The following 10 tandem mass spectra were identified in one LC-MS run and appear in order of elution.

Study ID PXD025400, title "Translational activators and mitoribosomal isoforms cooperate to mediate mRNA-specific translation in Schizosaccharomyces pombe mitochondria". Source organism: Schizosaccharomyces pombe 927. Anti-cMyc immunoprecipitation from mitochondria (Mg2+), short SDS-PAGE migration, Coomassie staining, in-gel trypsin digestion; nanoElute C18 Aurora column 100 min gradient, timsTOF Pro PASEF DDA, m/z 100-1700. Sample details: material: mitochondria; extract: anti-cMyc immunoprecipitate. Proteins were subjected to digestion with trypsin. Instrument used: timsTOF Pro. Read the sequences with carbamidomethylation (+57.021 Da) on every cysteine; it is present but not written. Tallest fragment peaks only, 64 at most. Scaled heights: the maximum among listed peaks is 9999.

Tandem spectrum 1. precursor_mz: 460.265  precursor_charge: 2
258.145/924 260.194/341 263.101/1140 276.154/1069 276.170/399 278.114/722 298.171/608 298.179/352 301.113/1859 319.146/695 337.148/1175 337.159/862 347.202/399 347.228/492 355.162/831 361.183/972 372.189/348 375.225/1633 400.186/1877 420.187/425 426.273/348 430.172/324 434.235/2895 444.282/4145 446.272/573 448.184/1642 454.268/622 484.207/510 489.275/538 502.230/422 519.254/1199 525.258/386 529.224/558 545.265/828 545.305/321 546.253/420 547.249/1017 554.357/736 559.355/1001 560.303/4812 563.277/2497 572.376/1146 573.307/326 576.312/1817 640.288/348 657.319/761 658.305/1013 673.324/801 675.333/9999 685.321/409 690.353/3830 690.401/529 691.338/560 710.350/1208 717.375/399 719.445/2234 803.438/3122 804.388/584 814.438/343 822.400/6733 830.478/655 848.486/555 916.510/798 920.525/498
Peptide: AEFKPSLK
Reliability: strong, 90%
Residues the ladder does not order: L7-K8
Explained peaks:
260.194,y2
347.228,y3
426.273,y4-H2O
444.282,y4
545.305,a5
572.376,y5
573.307,b5
719.445,y6
830.478,y7-H2O
848.486,y7
Probably co-isolated: VFDGQVEK, 2+, precursor 461.24. Ions: y2 276.154, y3 375.225, b5 547.249, y5 560.303, y6 675.333, y7 822.400

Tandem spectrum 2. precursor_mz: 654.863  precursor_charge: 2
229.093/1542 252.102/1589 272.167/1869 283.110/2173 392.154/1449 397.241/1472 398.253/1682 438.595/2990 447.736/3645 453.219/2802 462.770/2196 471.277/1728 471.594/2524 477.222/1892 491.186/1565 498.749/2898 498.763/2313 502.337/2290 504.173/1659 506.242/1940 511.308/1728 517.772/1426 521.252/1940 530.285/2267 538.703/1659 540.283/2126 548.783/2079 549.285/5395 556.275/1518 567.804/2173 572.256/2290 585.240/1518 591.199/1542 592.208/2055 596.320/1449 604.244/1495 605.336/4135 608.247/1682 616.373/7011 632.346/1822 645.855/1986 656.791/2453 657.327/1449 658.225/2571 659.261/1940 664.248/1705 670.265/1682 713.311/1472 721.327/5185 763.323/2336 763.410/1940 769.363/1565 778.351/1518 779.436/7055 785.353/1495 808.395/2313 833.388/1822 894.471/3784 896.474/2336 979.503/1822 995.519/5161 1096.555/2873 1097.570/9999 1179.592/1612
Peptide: VLTTDYNNLKK
Reliability: very strong, 99%
Residues the ladder does not order: N8-K11
Explained peaks:
392.154,int YNN
397.241,b4-H2O
447.736,y7++
502.337,y4
530.285,b5
548.783,y9++
596.320,y10-H2O++
605.336,y10++
616.373,y5
645.855,precursor-H2O++
779.436,y6
894.471,y7
995.519,y8
1096.555,y9

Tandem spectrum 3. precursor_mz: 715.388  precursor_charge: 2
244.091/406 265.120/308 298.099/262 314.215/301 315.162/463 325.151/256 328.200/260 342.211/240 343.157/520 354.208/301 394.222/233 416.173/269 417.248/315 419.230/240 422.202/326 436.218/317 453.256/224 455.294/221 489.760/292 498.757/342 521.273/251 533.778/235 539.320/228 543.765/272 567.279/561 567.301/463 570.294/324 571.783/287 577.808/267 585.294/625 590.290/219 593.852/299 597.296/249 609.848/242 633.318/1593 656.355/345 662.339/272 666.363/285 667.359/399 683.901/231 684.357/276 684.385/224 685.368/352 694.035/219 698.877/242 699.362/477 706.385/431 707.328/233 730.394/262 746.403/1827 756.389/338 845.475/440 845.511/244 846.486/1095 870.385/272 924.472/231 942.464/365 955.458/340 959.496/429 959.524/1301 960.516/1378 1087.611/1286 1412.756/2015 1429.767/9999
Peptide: ENVKNVLSEAQAK
Reliability: very strong, 99%
Residues the ladder does not order: E1-N2, S8-E9, A10-K13
Explained peaks:
244.091,b2
315.162,a3
325.151,b3-H2O
328.200,y3-H2O
342.211,int NVK
343.157,b3
417.248,y4
455.294,int KNVL
498.757,b9-NH3++
533.778,b10-H2O++
567.279,b5-H2O
585.294,b5
593.852,y11++
633.318,y6
666.363,b6-H2O
684.357,b6
706.385,precursor-H2O++
746.403,y7
845.475,y8
959.524,y9
1087.611,y10
1429.767,precursor

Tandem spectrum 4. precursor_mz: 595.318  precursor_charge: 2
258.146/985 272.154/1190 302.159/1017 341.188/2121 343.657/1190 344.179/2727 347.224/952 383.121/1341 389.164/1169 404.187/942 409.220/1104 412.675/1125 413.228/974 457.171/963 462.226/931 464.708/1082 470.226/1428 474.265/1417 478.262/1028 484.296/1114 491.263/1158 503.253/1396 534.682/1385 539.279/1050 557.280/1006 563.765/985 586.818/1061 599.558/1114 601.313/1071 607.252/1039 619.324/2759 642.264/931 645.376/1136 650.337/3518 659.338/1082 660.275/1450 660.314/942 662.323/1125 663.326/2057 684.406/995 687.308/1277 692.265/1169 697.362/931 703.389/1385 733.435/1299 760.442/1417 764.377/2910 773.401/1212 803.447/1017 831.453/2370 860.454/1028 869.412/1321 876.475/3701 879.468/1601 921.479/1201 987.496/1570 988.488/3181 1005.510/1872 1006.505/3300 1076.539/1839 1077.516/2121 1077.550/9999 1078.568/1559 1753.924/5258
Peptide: IAEGSLETIEK
Reliability: strong, 90%
Residues the ladder does not order: G4-L6, E7-K11
Explained peaks:
258.146,y2-H2O
503.253,y9++
601.313,y5-H2O
619.324,y5
876.475,y8
987.496,y9-H2O
988.488,y9-NH3
1005.510,y9
1076.539,y10

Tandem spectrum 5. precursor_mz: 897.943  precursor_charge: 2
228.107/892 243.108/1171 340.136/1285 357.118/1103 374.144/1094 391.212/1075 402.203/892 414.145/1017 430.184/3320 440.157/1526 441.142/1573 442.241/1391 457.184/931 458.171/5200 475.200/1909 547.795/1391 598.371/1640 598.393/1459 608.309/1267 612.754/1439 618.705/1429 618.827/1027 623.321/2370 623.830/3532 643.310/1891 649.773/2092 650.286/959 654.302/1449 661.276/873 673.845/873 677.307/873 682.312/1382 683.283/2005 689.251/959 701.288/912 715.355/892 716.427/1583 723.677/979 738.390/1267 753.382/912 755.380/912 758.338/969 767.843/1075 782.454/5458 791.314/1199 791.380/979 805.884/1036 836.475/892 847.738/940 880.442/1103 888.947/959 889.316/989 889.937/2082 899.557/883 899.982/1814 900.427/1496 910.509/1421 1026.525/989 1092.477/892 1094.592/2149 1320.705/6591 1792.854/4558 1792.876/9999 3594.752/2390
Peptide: QNMTPEPSQPSPLVNR
Reliability: strong, 90%
Residues the ladder does not order: Q1-N2, P5-E6, P7-S8, P10-S11, P12-R16
Explained peaks:
243.108,b2
357.118,b3-NH3
374.144,b3
457.184,b4-H2O
458.171,b4-NH3
475.200,b4
547.795,y10++
598.371,y5
683.283,b6-H2O
701.288,b6
782.454,y7
888.947,precursor-H2O++
910.509,y8
1092.477,b10-H2O
1094.592,y10
1320.705,y12

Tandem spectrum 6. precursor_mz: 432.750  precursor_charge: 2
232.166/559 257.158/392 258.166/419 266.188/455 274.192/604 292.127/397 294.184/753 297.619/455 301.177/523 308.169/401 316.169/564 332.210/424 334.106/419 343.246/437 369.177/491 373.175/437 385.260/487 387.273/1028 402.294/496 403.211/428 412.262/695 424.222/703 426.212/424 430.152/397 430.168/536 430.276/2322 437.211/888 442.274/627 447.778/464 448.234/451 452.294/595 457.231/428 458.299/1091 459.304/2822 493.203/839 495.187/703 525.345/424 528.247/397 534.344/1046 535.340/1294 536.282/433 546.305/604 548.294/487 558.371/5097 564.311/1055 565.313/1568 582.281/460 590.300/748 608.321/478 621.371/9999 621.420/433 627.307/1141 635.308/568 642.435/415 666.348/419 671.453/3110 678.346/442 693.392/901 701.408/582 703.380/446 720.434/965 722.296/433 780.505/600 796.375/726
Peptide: SGVSFIVR
Reliability: very strong, 99%
Residues the ladder does not order: S1-G2, V7-R8
Explained peaks:
257.158,y2-NH3
274.192,y2
387.273,y3
534.344,y4
621.371,y5
720.434,y6

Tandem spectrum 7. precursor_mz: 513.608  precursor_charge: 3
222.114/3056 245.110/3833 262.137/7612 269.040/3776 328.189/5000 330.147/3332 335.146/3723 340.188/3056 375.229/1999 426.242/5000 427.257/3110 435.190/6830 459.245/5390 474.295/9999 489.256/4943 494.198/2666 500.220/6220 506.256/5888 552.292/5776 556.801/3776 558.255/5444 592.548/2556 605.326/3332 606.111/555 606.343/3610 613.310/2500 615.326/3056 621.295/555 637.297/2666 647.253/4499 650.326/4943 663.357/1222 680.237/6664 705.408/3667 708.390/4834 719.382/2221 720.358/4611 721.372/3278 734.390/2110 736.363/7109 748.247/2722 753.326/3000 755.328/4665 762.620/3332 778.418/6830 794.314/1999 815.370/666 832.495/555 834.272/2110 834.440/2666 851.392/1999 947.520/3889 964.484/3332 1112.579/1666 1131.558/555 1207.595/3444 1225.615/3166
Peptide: TIVDYDKVMVLDK
Reliability: very strong, 99%
Residues the ladder does not order: I2-V3, D4-Y5, K7-V8, D12-K13
Explained peaks:
245.110,y2-NH3
262.137,y2
328.189,int IVD
375.229,y3
474.295,y4
605.326,y5
613.310,y10++
719.382,y12++
832.495,y7
947.520,y8
1207.595,y10-H2O
1225.615,y10

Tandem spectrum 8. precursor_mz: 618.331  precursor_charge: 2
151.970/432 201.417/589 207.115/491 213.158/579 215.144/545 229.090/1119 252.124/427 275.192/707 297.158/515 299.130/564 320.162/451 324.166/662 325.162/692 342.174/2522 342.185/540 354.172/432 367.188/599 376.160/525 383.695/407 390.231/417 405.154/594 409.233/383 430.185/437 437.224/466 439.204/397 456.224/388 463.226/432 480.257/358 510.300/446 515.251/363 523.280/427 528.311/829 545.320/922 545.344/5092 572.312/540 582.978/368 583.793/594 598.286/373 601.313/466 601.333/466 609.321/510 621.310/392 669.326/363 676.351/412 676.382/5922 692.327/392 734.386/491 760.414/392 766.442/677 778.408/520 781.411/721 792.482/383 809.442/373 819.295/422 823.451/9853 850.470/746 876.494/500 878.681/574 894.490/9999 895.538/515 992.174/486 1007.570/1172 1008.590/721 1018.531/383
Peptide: NNIAFMGTLVR
Reliability: very strong, 99%
Residues the ladder does not order: G7-R11
Explained peaks:
213.158,int LV
229.090,b2
324.166,b3-H2O
342.174,b3
528.311,y5-NH3
545.344,y5
609.321,precursor-H2O++
676.382,y6
823.451,y7
894.490,y8
1007.570,y9

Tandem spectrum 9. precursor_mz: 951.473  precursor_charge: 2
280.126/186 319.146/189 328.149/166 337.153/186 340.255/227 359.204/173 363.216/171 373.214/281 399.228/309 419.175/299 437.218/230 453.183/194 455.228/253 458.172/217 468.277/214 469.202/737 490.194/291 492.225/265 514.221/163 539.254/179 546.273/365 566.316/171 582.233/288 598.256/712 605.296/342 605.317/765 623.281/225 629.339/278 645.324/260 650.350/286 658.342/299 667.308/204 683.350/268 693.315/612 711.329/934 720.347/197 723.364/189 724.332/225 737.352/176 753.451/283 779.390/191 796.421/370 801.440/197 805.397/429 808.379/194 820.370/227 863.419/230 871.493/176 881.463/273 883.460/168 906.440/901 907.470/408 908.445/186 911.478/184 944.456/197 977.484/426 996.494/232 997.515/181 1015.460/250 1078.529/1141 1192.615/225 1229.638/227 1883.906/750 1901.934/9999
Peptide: (-17.03)-QNKDELLTATEALETDK
Reliability: very strong, 99%
Residues the ladder does not order: Q1-D4, E11-A12, E14-K17
Explained peaks:
337.153,b3-NH3
469.202,b4
492.225,y4
598.256,b5
605.296,b11-NH3++
605.317,y5
658.342,y6-H2O
693.315,b6-H2O
711.329,b6
805.397,y7
906.440,y8
908.445,b8-NH3
977.484,y9
996.494,b9
1078.529,y10
1901.934,precursor

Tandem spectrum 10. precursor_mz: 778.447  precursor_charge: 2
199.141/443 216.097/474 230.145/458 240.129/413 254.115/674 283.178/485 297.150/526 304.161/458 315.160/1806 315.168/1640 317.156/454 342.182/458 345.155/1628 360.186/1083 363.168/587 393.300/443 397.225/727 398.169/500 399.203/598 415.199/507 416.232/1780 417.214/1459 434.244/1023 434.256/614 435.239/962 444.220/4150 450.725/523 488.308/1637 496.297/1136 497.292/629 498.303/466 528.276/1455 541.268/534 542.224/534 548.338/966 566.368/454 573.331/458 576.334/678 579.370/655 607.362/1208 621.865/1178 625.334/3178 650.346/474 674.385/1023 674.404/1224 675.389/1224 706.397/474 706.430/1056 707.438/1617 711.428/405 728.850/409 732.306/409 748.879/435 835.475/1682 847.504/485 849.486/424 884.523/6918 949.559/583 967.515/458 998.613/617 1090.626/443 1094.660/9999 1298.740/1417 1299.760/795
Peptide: GTVGFPLPIWVEIK
Reliability: strong, 90%
Residues the ladder does not order: G1-V3, P6-L7, P8-I9, V11-K14
Explained peaks:
315.168,b4
397.225,int PIW
415.199,int WVE
434.256,y7-NH3++
444.220,b5-H2O
488.308,y4
607.362,int PLPIW
625.334,int PIWVE
674.385,y5
706.430,int PLPIWV
884.523,y7
1094.660,y9
1298.740,y11